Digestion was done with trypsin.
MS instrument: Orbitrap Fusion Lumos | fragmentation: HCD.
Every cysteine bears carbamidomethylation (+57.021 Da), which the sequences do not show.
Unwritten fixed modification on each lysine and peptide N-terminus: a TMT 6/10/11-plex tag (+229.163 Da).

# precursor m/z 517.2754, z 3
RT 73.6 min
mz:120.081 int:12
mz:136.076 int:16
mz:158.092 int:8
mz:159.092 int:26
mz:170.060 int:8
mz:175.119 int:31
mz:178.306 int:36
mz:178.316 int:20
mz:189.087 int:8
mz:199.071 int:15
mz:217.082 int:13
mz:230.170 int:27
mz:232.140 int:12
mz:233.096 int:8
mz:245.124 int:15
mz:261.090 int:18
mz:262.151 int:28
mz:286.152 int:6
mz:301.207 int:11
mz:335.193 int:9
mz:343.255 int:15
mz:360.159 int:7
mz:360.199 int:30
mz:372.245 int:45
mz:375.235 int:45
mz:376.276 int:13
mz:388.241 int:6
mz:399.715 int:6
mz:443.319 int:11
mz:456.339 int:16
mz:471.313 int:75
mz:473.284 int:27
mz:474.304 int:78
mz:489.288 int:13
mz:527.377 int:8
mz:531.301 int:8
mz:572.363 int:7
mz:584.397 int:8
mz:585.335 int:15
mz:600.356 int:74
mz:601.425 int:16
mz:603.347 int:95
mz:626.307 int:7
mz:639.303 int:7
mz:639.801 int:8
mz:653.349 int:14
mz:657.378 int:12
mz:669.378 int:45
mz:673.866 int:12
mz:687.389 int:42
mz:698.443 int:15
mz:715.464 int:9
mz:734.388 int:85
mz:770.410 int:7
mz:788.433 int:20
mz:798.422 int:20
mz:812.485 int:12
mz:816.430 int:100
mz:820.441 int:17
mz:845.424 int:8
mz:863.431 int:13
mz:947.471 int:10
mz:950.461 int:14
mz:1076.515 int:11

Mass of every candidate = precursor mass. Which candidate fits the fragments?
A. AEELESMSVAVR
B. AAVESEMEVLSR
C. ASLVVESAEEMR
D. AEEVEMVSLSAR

Answer: B

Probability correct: 99%
Matched peaks: 175.119: y1 | 262.151: y2 | 375.235: y3 | 474.304: y4 | 603.347: y5 | 734.388: y6 | 863.431: y7 | 950.461: y8 | 301.207: b1 | 372.245: b2 | 471.313: b3 | 600.356: b4 | 687.389: b5 | 816.430: b6 | 947.471: b7 | 1076.515: b8 | 158.092: y1-NH3 | 245.124: y2-NH3 | 585.335: y5-H2O | 845.424: y7-H2O | 669.378: b5-H2O | 798.422: b6-H2O | 443.319: a3 | 572.363: a4 | 788.433: a6 | 189.087: internal ES-CO | 199.071: internal ES-H2O | 217.082: internal ES | 233.096: internal EM-CO | 261.090: internal EM | 360.159: internal MEV | 230.170: cleaved tag